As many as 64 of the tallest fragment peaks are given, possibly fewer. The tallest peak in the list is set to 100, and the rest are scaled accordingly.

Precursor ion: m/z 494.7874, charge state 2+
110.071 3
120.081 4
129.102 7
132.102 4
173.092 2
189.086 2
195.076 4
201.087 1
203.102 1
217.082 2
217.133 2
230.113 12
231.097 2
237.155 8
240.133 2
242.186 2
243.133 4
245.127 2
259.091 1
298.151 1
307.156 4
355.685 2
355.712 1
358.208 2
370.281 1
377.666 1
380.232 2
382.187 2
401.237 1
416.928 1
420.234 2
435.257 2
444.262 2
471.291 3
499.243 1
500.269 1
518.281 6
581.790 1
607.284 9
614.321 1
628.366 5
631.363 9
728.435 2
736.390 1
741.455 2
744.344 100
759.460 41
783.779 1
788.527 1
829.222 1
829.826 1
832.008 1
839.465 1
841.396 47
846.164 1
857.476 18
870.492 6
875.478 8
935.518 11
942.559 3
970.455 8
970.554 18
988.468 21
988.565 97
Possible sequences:
- TQKLKEEL: confident
Formula: C43H77N11O15
Calculated mass: 987.5601 Da
Precursor mass error: +0.2 ppm
Explained intensity: 42%
Peak identities:
m/z 988.57: parent
m/z 759.46: y6
m/z 857.48: b7
m/z 230.11: b2
m/z 631.36: y5
m/z 870.49: y7-17
m/z 518.28: y4
m/z 243.13: y2-18
m/z 132.10: y1
m/z 471.29: b4
m/z 380.23: y6^2
m/z 728.44: b6
m/z 358.21: b3
m/z 444.26: y7^2
m/z 435.26: y7-18^2
m/z 420.23: b7-18^2
m/z 741.46: y6-18
m/z 500.27: y4-18
m/z 370.28: internal KLK
m/z 355.71: b6-18^2
m/z 839.47: b7-18

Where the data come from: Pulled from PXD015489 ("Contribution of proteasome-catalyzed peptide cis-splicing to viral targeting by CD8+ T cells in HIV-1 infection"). The sample material stems from Homo sapiens. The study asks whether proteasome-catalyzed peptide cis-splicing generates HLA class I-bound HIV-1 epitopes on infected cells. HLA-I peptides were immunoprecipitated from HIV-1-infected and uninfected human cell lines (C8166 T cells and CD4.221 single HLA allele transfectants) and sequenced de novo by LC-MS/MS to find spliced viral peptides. Cells lysed, HLA-I complexes immunoprecipitated with W6/32, peptides acid-eluted, RP-HPLC fractionated (odd/even pools without beta2-microglobulin), label-free LC-MS/MS on Orbitrap Fusion Lumos with de novo sequencing. No protease digestion was performed before the peptides were measured. Tandem mass spectra were obtained on Orbitrap Fusion Lumos.